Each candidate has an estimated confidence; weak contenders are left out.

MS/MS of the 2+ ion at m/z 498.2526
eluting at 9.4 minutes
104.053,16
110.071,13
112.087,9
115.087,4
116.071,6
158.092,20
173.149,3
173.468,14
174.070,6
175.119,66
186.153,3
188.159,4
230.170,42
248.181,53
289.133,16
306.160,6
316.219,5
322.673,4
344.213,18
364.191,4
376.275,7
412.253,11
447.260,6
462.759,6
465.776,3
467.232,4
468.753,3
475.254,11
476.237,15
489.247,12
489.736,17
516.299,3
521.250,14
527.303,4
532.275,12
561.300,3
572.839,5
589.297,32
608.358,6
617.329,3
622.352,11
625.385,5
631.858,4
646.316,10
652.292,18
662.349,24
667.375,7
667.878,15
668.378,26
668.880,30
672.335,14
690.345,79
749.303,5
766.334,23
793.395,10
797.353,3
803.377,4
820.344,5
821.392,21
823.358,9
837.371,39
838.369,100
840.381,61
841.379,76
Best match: [TMT6plex]-NMGGTMR
Confidence in the match: 0.99
Close rivals: none
Mods: a TMT 6/10/11-plex tag on the N-terminus; Elemental formula: C36[13C]4H71N12[15N]O12S2; Theoretical neutral mass: 994.4891 Da; Mass error: +1.5 ppm; Backbone bonds with an ion: 6 of 6; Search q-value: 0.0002; Protein match: CTP synthase (CTHT_0000390, G0RXU2); Protein positions: 447-453; Organism: Chaetomium thermophilum
Assigned peaks: Imm-M 104.053, Imm-R-NH3 112.087, y1-NH3 158.092, y1 175.119, whole tag 230.170, y2-NH3 289.133, y2 306.160, a1 316.219, b1 344.213, a2 447.260, b2 475.254, p-H2O^2+ 489.247, p-NH3^2+ 489.736, y5 521.250, b3 532.275, a4 561.300, b4 589.297, y6 652.292, a5 662.349, b5-H2O 672.335, b5 690.345, a6 793.395, b6-H2O 803.377, b6 821.392

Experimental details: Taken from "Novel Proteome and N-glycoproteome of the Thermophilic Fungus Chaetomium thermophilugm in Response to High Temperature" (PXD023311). Sample from Thermochaetoides thermophila. Recorded for this sample: strain: CGMCC 3.17990; material: mycelium; medium: CCM medium; time: 3 days growth; temperature: 30, 50 and 55 °C mixed in one TMT set; fraction: 15. The sample was digested using trypsin. Fragmentation: HCD; instrument: Q Exactive Plus.